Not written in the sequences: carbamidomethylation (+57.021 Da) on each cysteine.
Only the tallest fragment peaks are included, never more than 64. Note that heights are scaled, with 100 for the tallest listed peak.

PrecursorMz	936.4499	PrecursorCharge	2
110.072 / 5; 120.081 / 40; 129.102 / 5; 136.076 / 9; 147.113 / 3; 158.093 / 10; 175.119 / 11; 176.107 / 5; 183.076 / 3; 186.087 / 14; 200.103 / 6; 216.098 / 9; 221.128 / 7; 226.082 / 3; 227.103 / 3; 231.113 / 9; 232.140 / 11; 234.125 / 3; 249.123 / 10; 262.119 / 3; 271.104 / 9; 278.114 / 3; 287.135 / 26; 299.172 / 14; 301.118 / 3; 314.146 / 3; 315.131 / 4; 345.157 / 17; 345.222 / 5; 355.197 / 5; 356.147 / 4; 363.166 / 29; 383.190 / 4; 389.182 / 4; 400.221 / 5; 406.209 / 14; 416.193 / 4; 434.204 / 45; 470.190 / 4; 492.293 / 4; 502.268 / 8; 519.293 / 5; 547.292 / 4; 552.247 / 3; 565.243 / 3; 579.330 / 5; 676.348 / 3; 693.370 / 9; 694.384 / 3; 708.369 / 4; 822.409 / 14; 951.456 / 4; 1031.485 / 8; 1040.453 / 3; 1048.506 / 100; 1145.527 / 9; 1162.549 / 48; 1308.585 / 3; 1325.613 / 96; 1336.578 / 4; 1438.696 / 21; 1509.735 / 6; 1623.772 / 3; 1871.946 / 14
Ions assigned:
120.081: imm F
136.076: imm Y
158.093: y1-NH3
175.119: y1
186.087: int(NA)
216.098: int(TN)
221.128: a2
227.103: int(PE)
231.113: b2-H2O
232.140: y2
249.123: b2
278.114: int(YN)
287.135: int(TNA)
299.172: int(NAI)
345.157: b3-H2O
345.222: y3
356.147: int(PEE)
363.166: b3
400.221: int(TNAI)
406.209: a4
416.193: b4-H2O
434.204: b4
470.190: int(NPEE)
492.293: y4
519.293: a5
547.292: b5
579.330: y5
693.370: y6
822.409: y7
951.456: y8
1031.485: y9-NH3
1048.506: y9
1145.527: y10-NH3
1162.549: y10
1308.585: y11-NH3
1325.613: y11
1438.696: y12
1509.735: y13
1623.772: y14
Match: FTNAIYNPEENSFLGR
Confidence: near certain, 99%
Formula: C84H122N22O27
Intensity explained: 85%
Bonds covered: 14 of 15
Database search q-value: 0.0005

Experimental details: The study covers Spodoptera frugiperda and Trichoplusia ni. The sample: strain: Sf21; material: cells; extract: tryptic peptides, high pH reversed-phase prefractionated; method: MaxQuant Andromeda peak list, HCD FTMS. The proteins were cleaved with trypsin. Processing: isotope clusters collapsed and converted to charge 1; other peaks left as measured.